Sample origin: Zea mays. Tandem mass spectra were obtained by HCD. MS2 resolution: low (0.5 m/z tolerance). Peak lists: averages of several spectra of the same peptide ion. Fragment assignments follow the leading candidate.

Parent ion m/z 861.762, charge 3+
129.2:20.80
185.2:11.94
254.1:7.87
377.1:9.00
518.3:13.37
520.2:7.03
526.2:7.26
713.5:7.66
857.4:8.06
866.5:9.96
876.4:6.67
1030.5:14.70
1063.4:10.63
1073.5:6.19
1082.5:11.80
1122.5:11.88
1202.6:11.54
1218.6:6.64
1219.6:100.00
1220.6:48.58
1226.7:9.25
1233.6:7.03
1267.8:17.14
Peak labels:
  518.3 y5
  1122.5 y10
  1219.6 y11
  1218.6 y23 2+
  377.1 b4
  129.2 y1-H2O
  1202.6 y11-NH3
  1063.4 b10-H2O
  1233.6 b12-H2O
  1220.6 y11 isotope
Potential peptides:
#1 FSAASYPDLEVAIPSNFQQNTGVK [low, 60%]
#2 something else [low, 40%]